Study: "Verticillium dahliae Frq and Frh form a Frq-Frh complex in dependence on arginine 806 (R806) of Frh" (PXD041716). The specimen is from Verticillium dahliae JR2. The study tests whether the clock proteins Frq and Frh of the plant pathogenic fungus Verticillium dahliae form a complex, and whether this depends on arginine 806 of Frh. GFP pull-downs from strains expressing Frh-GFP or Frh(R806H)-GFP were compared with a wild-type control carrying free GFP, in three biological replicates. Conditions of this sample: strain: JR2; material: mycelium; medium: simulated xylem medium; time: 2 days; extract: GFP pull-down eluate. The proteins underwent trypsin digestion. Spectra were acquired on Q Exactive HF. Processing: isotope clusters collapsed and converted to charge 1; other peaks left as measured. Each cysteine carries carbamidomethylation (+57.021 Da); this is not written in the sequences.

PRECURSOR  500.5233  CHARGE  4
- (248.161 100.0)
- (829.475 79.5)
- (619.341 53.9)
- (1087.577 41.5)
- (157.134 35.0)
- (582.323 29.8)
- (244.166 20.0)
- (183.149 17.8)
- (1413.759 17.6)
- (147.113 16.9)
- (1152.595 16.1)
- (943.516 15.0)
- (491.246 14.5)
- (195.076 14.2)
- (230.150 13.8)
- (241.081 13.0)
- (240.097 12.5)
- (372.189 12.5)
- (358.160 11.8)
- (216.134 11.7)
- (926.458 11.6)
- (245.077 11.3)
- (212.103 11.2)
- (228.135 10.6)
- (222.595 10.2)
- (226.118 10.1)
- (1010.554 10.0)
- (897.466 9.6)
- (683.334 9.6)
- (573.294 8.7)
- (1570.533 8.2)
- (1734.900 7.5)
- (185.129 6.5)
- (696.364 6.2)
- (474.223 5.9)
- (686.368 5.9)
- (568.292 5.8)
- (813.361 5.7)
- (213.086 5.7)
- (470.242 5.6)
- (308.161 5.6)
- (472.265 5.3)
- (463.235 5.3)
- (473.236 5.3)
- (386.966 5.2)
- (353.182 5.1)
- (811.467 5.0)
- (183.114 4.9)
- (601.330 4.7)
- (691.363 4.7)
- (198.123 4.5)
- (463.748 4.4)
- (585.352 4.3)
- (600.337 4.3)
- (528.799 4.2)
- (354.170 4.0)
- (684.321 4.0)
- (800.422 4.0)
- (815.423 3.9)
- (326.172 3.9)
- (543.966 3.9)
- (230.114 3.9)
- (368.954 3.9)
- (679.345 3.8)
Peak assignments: 147.113 y1, 248.161 y2, 491.246 y4, 619.341 y5, 829.475 y7, 943.516 y8, 472.265 y8 2+, 585.352 y10 2+, 1413.759 y12, 230.150 y2-H2O, 473.236 y4-H2O, 474.223 y4-NH3, 601.330 y5-H2O, 811.467 y7-H2O, 463.748 y8-NH3 2+, 240.097 b2-H2O, 241.081 b2-NH3, 353.182 b3-H2O, 354.170 b3-NH3, 683.334 b6-H2O, 684.321 b6-NH3, 813.361 b7-NH3, 463.235 b8-H2O 2+, 1152.595 b10-H2O, 1734.900 b15-NH3, 230.114 a2, 198.123 internal-SK-H2O, 212.103 internal-NP, 216.134 internal-SK, 228.135 internal-LN, 245.077 internal-DE, 358.160 internal-DEL, 372.189 internal-KQD, 582.323 internal-PIKQD
First choice: QEISKDELLNPIKQDTK (prob. 0.99)
Modifications: none
Molecular formula: C86H147N23O31
Error: +0.4 ppm
Cleavages seen: 8 of 16
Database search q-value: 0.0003
Taxon: Verticillium dahliae
Neutral mass: 1998.064 Da